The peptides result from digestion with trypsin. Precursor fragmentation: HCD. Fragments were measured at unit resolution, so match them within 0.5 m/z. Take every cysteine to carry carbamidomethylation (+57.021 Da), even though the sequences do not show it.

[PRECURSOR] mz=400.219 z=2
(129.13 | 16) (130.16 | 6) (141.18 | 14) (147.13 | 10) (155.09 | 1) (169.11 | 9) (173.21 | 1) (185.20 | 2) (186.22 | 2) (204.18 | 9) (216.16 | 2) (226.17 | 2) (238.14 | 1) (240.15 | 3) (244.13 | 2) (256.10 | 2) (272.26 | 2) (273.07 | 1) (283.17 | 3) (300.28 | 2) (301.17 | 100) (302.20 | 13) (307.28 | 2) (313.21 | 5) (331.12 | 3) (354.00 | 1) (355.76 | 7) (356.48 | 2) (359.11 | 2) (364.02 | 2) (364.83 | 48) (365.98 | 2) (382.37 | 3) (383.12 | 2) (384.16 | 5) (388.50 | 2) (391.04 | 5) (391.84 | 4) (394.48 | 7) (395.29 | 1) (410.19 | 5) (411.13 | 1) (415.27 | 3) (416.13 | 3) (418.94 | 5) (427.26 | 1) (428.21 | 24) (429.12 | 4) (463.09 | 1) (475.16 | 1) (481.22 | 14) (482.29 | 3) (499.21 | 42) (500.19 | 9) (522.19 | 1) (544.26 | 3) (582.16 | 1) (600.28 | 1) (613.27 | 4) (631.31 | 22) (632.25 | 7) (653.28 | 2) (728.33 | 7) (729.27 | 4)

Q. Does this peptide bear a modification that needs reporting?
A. No.

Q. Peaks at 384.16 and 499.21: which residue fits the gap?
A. The two peaks differ by 115.05; this matches aspartate (D), residue mass 115.03.

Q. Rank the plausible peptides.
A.
1. APSKDPGK [0.99]

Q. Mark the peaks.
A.
129.13,y1-H2O
141.18,a2
147.13,y1
169.11,b2
204.18,y2
283.17,y3-H2O
301.17,y3
364.83,y7++
384.16,b4
481.22,b5-H2O
499.21,b5
500.19,b5 isotope
544.26,y5
613.27,y6-H2O
631.31,y6
632.25,y6 isotope
728.33,y7
729.27,y7 isotope